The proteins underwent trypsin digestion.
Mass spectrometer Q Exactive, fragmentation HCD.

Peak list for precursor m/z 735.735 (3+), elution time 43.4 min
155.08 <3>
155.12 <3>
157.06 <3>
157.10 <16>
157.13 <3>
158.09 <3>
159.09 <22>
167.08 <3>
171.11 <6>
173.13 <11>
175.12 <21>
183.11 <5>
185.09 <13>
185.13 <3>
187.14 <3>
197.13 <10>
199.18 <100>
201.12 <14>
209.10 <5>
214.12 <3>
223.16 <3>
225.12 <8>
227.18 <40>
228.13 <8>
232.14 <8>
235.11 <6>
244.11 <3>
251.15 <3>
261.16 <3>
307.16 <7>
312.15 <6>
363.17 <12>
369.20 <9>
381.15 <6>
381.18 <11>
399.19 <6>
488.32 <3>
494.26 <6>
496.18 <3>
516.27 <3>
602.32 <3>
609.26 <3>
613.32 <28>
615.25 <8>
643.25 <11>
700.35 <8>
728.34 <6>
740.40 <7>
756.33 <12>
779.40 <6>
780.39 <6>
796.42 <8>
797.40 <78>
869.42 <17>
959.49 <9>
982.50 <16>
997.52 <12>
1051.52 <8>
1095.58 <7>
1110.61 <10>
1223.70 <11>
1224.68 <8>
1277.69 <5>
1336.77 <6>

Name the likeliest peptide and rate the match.
#1 LLFDGDAHILISIPSPFHGR (confidence 99%)

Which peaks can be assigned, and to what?
int. PS-CO (157.10) | y1-NH3+ (158.09) | int. PS-H2O (167.08) | int. IS-CO (173.13) | y1+ (175.12) | int. IS-H2O (183.11) | int. PS (185.09) | a2+ (199.18) | int. IS (201.12) | int. AH (209.10) | int. HI-CO (223.16) | b2+ (227.18) | y2+ (232.14) | int. HI (251.15) | y5++ (307.16) | y3+ (369.20) | int. GDAH (381.15) | y4+ (516.27) | y5+ (613.32) | y6+ (700.35) | y7-H2O+ (779.40) | y7-NH3+ (780.39) | y7+ (797.40) | b8+ (869.42) | b9+ (982.50) | y9+ (997.52) | b10+ (1095.58) | y10+ (1110.61) | b12-H2O+ (1277.69) | y12+ (1336.77)

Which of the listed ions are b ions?
b2, b8, b9 and b10.

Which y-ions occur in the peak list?
y1, y2, y3, y4, y5, y6, y7, y9, y10 and y12.